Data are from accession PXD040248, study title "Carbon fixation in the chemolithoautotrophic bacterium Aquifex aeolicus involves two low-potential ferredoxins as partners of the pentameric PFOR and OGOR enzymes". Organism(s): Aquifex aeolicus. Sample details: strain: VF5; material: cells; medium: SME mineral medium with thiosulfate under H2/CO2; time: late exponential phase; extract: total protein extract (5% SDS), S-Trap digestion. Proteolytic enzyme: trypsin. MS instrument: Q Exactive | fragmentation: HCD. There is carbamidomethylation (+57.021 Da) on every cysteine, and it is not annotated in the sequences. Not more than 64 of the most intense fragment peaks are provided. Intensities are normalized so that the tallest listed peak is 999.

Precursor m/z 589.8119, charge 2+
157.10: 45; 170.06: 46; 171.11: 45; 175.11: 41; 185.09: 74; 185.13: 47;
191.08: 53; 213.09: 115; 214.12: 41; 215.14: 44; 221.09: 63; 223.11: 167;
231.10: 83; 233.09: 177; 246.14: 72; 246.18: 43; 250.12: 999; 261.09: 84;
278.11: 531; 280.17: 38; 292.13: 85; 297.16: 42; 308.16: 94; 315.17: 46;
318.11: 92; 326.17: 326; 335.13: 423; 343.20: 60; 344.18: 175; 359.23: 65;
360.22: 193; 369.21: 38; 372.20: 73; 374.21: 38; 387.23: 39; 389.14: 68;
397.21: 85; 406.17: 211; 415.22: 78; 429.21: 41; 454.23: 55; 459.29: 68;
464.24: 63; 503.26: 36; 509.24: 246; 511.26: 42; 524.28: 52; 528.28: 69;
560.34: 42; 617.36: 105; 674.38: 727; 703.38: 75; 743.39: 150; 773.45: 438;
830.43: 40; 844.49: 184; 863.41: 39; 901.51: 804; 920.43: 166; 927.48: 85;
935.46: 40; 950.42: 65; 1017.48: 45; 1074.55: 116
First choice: NYGAVGGTVNVK
Posterior probability: 0.99
Formula: C51H83N15O17; Calculated monoisotopic mass: 1177.6091 Da; Error: +0.1 ppm; Bonds covered: 9 of 11; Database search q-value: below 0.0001; Neutral mass: 1177.609 Da; Residues whose order the peaks leave open: N1-Y2, V11-K12
Ions assigned: 246.18 y2 | 360.22 y3 | 459.29 y4 | 560.34 y5 | 617.36 y6 | 674.38 y7 | 773.45 y8 | 387.23 y8^2 | 844.49 y9 | 901.51 y10 | 278.11 b2 | 335.13 b3 | 406.17 b4 | 343.20 y3-NH3 | 524.28 y11-NH3^2 | 261.09 b2-NH3 | 318.11 b3-NH3 | 389.14 b4-NH3 | 250.12 a2 | 157.10 internal VG | 171.11 internal AV | 214.12 internal VN | 221.09 internal YG | 292.13 internal YGA | 297.16 internal TVN-H2O | 315.17 internal TVN